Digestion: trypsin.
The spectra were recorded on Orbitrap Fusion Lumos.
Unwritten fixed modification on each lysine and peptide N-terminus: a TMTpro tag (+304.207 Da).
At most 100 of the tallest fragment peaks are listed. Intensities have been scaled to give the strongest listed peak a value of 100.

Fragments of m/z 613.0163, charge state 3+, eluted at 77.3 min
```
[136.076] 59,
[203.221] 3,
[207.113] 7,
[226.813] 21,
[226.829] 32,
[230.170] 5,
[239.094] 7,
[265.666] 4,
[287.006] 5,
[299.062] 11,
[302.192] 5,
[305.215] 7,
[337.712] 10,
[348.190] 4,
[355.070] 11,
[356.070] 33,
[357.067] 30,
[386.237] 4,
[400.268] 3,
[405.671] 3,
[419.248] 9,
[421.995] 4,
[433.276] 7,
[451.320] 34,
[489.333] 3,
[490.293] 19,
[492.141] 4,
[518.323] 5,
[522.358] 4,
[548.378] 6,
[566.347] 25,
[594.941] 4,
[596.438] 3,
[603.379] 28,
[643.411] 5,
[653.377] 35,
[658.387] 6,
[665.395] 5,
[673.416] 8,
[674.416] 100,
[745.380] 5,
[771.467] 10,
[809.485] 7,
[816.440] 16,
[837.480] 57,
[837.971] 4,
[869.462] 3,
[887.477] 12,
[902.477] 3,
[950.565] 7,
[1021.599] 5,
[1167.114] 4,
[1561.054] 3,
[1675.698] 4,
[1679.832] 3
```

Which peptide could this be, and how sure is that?
NALAYLAYSDK - confident, 99%

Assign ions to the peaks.
451.320 y1, 566.347 y2, 653.377 y3, 816.440 y4, 887.477 y5, 490.293 b2, 603.379 b3, 674.416 b4, 837.480 b5, 950.565 b6, 1021.599 b7, 869.462 y5-18, 809.485 a5, 348.190 int(LAY), 136.076 immonium Y, 305.215 cleaved tag

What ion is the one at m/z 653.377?
What appears at m/z 653.377 is y3, namely the last 3 residues (SDK), charge 1+.

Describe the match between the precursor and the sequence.
Theoretical m/z 613.0166; mass error -0.4 ppm.

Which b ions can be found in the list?
b2, b3, b4, b5, b6 and b7.

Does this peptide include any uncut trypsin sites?
Zero missed sites.